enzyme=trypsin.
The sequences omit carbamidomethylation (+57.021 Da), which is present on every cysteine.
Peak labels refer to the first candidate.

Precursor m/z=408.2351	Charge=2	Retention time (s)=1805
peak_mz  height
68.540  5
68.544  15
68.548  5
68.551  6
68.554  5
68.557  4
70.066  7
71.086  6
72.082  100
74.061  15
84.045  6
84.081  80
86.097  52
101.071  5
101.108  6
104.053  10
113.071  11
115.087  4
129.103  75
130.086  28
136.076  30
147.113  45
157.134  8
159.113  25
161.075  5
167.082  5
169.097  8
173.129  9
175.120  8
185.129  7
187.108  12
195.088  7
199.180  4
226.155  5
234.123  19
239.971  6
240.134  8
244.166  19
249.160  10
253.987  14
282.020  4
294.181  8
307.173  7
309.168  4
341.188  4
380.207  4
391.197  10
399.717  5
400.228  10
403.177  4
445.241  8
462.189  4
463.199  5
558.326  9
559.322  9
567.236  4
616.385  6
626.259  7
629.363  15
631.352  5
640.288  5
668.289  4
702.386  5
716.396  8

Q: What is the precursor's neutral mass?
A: Mass (neutral) 814.456 Da, computed as (m/z − 1.00728) × 2.

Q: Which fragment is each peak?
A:
70.07  immonium P
72.08  immonium V
84.08  immonium K-NH3
86.10  immonium L/I
101.11  immonium K
129.10  y1-H2O
130.09  y1-NH3
147.11  y1
157.13  internal AL-CO
159.11  a2
169.10  b2-H2O
185.13  internal AL
187.11  b2
226.16  y2-H2O
240.13  b3-H2O
244.17  y2
445.24  y4
558.33  y5
629.36  y6
716.40  y7

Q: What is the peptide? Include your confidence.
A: VSALSNPK
Certainty: 99%

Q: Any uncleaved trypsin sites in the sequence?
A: No site was missed.